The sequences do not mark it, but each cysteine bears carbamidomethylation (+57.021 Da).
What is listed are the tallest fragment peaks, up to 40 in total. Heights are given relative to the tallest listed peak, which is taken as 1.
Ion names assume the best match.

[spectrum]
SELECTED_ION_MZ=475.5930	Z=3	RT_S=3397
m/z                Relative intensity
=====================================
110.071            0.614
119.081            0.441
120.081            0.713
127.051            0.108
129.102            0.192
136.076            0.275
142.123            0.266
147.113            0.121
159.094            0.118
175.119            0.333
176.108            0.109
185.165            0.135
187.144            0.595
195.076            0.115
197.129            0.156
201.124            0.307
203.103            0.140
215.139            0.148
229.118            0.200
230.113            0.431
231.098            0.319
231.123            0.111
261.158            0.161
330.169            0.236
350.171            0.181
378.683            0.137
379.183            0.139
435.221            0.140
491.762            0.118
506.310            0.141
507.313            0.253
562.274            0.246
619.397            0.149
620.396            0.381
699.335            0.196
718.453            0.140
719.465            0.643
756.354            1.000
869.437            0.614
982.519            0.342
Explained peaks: 756.354 y6 | 110.071 imm(H) | 869.437 y7 | 187.144 a2 | 982.519 y8 | 175.119 y1 | 231.098 internal-TE | 201.124 internal-EV-CO | 562.274 y4 | 229.118 internal-EV | 699.335 y5 | 350.171 y5²⁺ | 197.129 b2-H2O | 215.139 b2 | 203.103 internal-TE-CO | 435.221 y7²⁺ | 378.683 y6²⁺ | 159.094 imm(W) | 491.762 y8²⁺
Putative peptide: LTEVLLGHNSWR (almost certain, 99%)
Modified residues: none
Formula: C64H101N19O18
Calculated monoisotopic mass: 1423.7572 Da
Precursor error: -0.0 ppm
Matched intensity: 53%
Bonds covered: 7 of 11
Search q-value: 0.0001
Protein's organism: Homo sapiens
Observed mass: 1423.757 Da
Stretches of unproven order: L1-T2, E3-V4, N9-W11

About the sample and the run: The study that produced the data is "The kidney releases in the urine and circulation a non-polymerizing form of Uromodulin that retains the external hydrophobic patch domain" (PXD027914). Organism of origin: Homo sapiens. Sample conditions: material: urine; method: Orbitrap Exploris 480, FAIMS 3 compensation voltages, 180 min gradient. Proteins were digested with trypsin. Which fragmentation method? HCD.